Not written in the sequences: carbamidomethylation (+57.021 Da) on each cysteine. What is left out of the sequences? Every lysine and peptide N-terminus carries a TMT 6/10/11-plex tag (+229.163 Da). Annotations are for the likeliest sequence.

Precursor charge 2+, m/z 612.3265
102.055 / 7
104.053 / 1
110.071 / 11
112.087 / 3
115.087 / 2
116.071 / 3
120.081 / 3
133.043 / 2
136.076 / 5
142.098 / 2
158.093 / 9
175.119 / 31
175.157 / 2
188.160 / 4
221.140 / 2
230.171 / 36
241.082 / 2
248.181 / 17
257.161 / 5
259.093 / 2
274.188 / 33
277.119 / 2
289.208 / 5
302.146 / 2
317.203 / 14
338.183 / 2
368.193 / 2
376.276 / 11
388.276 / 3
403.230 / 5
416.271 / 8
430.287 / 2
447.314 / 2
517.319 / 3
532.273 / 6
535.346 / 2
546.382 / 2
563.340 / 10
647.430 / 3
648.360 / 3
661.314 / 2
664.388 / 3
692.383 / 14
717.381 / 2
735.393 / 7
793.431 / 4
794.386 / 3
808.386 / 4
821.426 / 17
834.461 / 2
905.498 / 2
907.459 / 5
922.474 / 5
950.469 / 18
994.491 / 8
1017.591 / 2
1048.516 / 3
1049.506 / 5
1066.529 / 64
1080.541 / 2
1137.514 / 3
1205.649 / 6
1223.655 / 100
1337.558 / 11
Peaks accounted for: 175.119: y1; 274.188: y2; 403.230: y3; 532.273: y4; 661.314: y5; 808.386: y6; 907.459: y7; 317.203: b1; 416.271: b2; 563.340: b3; 692.383: b4; 821.426: b5; 950.469: b6; 158.093: y1-NH3; 257.161: y2-NH3; 289.208: a1; 388.276: a2; 535.346: a3; 664.388: a4; 793.431: a5; 922.474: a6; 1223.655: parent; 102.055: E immonium; 112.087: R-NH3 immonium; 120.081: F immonium; 230.171: intact tag
Possible peptides: {"SVFEEEVR": "high"}
PTMs: only the fixed ones
Chemical formula: C51[13C]4H87N12[15N]O18
Theoretical neutral mass: 1222.6397 Da
Intensity explained: 63%
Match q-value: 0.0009
Species: Homo sapiens
Observed mass: 1222.638 Da
Order taken from the database: none

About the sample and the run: Organism(s): Homo sapiens. The sample: material: esophageal biopsy; multiplexed: Barrett's esophagus, paired adjacent normal and non-Barrett's control biopsies. Protease for the digest: trypsin. MS instrument: Q Exactive HF-X. Note that fragments of known charge are reported as if singly charged.